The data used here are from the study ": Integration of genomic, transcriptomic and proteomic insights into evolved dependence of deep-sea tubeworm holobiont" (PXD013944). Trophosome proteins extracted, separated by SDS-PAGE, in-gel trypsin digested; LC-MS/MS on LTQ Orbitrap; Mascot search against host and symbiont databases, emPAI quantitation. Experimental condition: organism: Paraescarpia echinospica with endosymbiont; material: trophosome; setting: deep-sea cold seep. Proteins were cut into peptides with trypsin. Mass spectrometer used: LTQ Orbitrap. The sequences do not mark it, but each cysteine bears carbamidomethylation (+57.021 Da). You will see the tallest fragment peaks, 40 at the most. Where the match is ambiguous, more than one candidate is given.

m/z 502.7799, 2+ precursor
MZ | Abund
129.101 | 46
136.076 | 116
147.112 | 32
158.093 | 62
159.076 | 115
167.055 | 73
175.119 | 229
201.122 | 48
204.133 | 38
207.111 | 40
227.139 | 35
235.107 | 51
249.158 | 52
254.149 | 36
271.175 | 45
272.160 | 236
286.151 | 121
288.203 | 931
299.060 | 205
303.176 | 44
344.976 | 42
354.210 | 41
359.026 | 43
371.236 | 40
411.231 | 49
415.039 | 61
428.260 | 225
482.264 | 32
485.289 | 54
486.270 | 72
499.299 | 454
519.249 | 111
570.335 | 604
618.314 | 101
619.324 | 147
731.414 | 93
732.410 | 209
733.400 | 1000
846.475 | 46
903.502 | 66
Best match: TGIYAAGPVR
Confidence in the match: 0.99
Mass error: +0.2 ppm
Bond coverage: 8 of 9
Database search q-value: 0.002
Measured neutral mass: 1003.545 Da
Order not shown by the fragments: P8-V9
What each peak is:
175.119 y1
371.236 y3
428.260 y4
499.299 y5
570.335 y6
733.400 y7
846.475 y8
903.502 y9
159.076 b2
272.160 b3
158.093 y1-17
354.210 y3-17
411.231 y4-17
254.149 b3-18
207.111 internal-YA-28
235.107 internal-YA
136.076 immonium Y